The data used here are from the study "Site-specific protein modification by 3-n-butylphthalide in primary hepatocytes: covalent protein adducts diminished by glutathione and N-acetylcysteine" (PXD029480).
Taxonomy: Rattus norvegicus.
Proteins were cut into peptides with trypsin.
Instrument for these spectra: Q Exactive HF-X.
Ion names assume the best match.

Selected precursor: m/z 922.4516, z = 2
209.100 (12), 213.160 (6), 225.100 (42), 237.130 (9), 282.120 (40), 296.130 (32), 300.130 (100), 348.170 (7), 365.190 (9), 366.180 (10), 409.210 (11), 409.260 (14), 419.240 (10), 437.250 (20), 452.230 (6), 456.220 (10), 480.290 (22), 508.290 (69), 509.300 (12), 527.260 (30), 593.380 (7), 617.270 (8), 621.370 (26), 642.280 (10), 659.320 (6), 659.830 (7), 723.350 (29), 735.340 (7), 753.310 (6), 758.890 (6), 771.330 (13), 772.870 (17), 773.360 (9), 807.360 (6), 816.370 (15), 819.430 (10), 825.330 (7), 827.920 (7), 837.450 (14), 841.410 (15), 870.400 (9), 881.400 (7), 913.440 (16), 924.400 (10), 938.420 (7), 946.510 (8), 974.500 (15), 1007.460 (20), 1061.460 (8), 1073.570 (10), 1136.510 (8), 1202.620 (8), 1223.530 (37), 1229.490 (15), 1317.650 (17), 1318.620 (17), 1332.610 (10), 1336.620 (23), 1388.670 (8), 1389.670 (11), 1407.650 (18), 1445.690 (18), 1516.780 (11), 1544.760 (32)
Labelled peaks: 300.130 (y3 +HSG); 456.220 (y5 +GV); 527.260 (y6 +A); 642.280 (y7 +D); 771.330 (y8 +E); 870.400 (y9 +V); 1007.460 (y10 +H); 1136.510 (y11 +E); 1223.530 (y12 +S); 1336.620 (y13 +I); 1407.650 (y14 +A); 772.870 (y15^2+ +H); 816.370 (y16^2+ +S); 213.160 (b2 +VI); 437.250 (b4 +SH); 508.290 (b5 +A); 621.370 (b6 +I); 837.450 (b8 +SE); 974.500 (b9 +H); 1073.570 (b10 +V); 1202.620 (b11 +E); 1317.650 (b12 +D); 659.320 (b12^2+); 1388.670 (b13 +A); 1445.690 (b14 +G); 723.350 (b14^2+); 1544.760 (b15 +V); 841.410 (b16^2+ +H); 282.120 (y3-H2O); 753.310 (y8-H2O); 1318.620 (y13-H2O); 807.360 (y16-H2O^2+); 419.240 (b4-H2O); 819.430 (b8-H2O); 480.290 (a5); 593.380 (a6); 946.510 (a9); 1516.780 (a15); 913.440 (precursor-H2O^2+); 225.100 (internal SH); 365.190 (internal AGVH); 366.180 (internal EHV); 1389.670 (b13 13C)
Rank 1: VISHAISEHVEDAGVHSG
Match confidence: 99%
PTMs: none
Elemental formula: C78H122N24O28
Error: +1.4 ppm
Explained intensity: 80%
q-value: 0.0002
Protein match: Carbamoyl-phosphate synthase [ammonia], mitochondrial (Cps1, P07756)
Position in protein: 1187-1204
Species: Rattus norvegicus
Termini: one end was not made by the enzyme
Order not fixed by the main ion series: V1-I2, S17-G18